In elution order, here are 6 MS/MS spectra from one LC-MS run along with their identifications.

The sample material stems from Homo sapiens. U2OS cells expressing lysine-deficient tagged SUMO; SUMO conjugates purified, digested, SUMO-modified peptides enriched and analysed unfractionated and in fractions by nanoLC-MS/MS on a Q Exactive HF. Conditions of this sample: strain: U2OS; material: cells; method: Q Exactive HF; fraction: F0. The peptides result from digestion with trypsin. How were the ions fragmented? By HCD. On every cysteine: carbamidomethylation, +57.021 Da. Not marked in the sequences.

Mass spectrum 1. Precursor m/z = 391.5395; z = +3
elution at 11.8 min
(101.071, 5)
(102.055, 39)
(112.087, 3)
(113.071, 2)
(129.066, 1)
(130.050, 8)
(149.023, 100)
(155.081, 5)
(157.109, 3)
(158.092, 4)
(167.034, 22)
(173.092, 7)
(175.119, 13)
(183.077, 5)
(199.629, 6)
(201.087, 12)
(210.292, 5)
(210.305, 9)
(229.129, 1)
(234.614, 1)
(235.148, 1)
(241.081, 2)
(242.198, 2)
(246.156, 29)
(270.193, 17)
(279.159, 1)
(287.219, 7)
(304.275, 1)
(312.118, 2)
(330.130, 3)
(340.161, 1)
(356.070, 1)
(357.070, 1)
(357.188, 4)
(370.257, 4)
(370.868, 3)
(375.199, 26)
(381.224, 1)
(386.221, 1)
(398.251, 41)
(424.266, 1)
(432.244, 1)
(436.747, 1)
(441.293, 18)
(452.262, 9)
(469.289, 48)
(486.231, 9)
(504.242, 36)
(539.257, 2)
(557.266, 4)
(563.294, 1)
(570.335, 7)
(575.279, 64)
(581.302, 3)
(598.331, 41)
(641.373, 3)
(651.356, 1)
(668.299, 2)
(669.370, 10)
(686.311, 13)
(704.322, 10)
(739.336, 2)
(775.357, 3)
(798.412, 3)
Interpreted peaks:
- 101.071: Imm-Q
- 102.055: Imm-E
- 112.087: Imm-R-NH3
- 157.109: y1-H2O
- 158.092: y1-NH3
- 173.092: internal AE-CO
- 175.119: y1
- 183.077: internal AE-H2O
- 199.629: b3²⁺
- 201.087: internal AE
- 229.129: y2-NH3
- 235.148: b4²⁺
- 242.198: a2
- 246.156: y2
- 270.193: b2
- 312.118: internal EAE-H2O
- 330.130: internal EAE
- 357.188: y3-H2O
- 370.257: a3
- 375.199: y3
- 381.224: b3-NH3
- 398.251: b3
- 441.293: a4
- 452.262: b4-NH3
- 469.289: b4
- 486.231: y4-H2O
- 504.242: y4
- 557.266: y5-H2O
- 570.335: a5
- 575.279: y5
- 581.302: b5-NH3
- 598.331: b5
- 641.373: a6
- 651.356: b6-H2O
- 669.370: b6
- 686.311: y6-H2O
- 704.322: y6
- 775.357: y7
- 798.412: b7
Proposed peptide: RLQAEAEEAR
Assignment confidence: very high, 99%
Mods: none | Chemical formula: C47H81N17O18

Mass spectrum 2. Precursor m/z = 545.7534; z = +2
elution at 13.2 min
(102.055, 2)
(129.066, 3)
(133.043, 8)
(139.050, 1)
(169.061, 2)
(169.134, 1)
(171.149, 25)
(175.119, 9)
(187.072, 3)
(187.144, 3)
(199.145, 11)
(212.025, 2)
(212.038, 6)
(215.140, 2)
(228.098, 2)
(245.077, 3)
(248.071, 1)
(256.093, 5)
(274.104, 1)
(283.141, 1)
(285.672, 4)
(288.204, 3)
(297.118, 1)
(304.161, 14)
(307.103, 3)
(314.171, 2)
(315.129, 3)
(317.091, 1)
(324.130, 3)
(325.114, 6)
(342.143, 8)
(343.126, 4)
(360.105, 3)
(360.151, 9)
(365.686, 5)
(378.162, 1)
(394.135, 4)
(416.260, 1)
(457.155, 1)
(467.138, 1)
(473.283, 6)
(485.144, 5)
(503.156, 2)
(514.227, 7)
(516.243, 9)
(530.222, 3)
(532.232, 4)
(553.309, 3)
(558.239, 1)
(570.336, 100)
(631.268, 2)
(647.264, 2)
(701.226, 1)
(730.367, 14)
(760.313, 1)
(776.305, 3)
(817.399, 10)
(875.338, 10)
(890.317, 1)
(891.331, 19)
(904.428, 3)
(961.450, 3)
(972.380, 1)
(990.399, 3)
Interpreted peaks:
- 102.055: a1
- 133.043: Imm-C(cam)
- 169.061: b2-H2O
- 175.119: y1
- 187.072: b2
- 248.071: internal SC
- 256.093: b3-H2O
- 274.104: b3
- 283.141: internal PGQ
- 285.672: y5²⁺
- 288.204: y2
- 343.126: b4-H2O
- 365.686: y6²⁺
- 416.260: y3
- 473.283: y4
- 503.156: b5-H2O
- 553.309: y5-NH3
- 570.336: y5
- 730.367: y6
- 817.399: y7
- 904.428: y8
- 961.450: y9
Proposed peptide: EGSSCPGQLR
Assignment confidence: very high, 99%
Mods: only the fixed ones | Chemical formula: C42H71N15O17S

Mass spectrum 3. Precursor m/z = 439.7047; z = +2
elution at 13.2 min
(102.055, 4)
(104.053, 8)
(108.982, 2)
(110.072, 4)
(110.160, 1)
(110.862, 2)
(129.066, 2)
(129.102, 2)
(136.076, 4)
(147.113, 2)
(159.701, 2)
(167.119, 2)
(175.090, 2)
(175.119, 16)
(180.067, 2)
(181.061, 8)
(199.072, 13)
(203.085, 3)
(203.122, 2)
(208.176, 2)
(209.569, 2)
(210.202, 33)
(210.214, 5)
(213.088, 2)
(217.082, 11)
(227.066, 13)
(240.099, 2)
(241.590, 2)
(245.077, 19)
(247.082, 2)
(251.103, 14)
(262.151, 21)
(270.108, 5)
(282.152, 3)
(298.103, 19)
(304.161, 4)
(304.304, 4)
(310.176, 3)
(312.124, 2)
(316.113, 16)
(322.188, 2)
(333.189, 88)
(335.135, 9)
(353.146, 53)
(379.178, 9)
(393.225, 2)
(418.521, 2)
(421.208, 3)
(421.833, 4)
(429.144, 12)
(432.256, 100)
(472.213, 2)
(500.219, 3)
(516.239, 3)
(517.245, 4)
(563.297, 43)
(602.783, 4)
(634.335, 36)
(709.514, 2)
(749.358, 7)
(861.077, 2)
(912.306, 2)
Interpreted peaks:
- 102.055: a1
- 104.053: Imm-M
- 175.090: internal AM-CO
- 175.119: y1
- 203.085: internal AM
- 217.082: a2
- 227.066: b2-H2O
- 245.077: b2
- 262.151: y2
- 282.152: y5²⁺
- 298.103: b3-H2O
- 316.113: b3
- 333.189: y3
- 429.144: b4-H2O
- 432.256: y4
- 563.297: y5
- 634.335: y6
- 749.358: y7
Proposed peptide: EDAMVASR
Assignment confidence: very high, 99%
Mods: none | Chemical formula: C34H59N11O14S

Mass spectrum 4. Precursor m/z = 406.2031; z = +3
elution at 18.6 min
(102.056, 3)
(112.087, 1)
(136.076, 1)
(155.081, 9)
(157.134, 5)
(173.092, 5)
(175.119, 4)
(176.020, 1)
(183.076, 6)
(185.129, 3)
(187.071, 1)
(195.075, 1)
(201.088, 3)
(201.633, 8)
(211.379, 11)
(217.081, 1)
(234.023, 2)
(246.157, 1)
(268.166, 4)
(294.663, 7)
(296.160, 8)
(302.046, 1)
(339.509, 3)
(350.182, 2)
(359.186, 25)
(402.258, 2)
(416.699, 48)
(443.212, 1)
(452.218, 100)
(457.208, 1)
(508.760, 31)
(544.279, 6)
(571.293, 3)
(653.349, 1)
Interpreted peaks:
- 102.056: a1
- 112.087: Imm-R-NH3
- 157.134: internal AL-CO
- 173.092: a2
- 175.119: y1
- 183.076: b2-H2O
- 185.129: internal AL
- 187.071: internal AD
- 201.088: b2
- 201.633: y3²⁺
- 246.157: y2
- 294.663: y5²⁺
- 296.160: b3-H2O
- 339.509: y9³⁺
- 350.182: y6-H2O²⁺
- 359.186: y6²⁺
- 402.258: y3
- 416.699: y7²⁺
- 443.212: y8-H2O²⁺
- 452.218: y8²⁺
- 508.760: y9²⁺
- 544.279: y10²⁺
- 571.293: y5-NH3
Proposed peptide: EALADEADRAR
Assignment confidence: very high, 99%
Mods: none | Chemical formula: C48H81N17O20

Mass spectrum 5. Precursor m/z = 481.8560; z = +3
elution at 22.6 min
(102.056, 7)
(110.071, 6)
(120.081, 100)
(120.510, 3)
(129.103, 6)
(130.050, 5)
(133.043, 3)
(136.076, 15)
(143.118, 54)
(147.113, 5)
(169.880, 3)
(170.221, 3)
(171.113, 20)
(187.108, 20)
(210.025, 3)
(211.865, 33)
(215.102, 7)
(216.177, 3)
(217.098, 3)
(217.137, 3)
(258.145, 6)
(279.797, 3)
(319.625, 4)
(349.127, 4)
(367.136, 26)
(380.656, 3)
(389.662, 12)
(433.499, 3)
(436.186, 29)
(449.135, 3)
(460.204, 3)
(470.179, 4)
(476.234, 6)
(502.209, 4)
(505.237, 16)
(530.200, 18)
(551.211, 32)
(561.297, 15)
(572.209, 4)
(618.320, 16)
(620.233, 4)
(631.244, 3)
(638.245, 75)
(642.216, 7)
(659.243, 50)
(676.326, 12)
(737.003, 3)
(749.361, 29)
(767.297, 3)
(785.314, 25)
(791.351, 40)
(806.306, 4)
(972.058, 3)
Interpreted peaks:
- 102.056: Imm-E
- 110.071: Imm-H
- 120.081: Imm-F
- 129.103: y1-H2O
- 133.043: Imm-C(cam)
- 136.076: Imm-Y
- 147.113: y1
- 258.145: y2-H2O
- 319.625: y5²⁺
- 349.127: b3-H2O
- 367.136: b3
- 436.186: y3
- 530.200: b4
- 551.211: y4
- 620.233: y5-H2O
- 631.244: a5
- 638.245: y5
- 642.216: b5-NH3
- 659.243: b5
- 767.297: y6-H2O
- 785.314: y6
- 806.306: b6
Proposed peptide: DNHYEFSDCEK
Assignment confidence: very high, 99%
Mods: only the fixed ones | Chemical formula: C60H82N16O24S

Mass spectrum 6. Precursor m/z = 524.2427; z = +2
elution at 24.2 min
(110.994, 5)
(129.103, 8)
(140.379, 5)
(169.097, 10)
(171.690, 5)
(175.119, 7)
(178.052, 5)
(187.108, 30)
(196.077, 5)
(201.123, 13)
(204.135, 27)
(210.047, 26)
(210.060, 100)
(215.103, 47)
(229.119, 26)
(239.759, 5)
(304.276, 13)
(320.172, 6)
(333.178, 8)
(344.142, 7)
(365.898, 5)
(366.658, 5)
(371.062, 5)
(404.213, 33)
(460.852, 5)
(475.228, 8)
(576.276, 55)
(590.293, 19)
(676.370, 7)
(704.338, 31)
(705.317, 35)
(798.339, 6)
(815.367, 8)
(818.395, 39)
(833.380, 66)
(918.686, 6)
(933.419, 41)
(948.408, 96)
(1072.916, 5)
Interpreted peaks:
- 129.103: y1-H2O
- 187.108: a2
- 204.135: y2
- 215.103: b2
- 333.178: y3
- 344.142: b3
- 404.213: y4
- 590.293: y5
- 704.338: y6
- 815.367: y7-H2O
- 833.380: y7
- 948.408: y8
Proposed peptide: VDENWAEGK
Assignment confidence: very high, 99%
Mods: none | Chemical formula: C45H66N12O17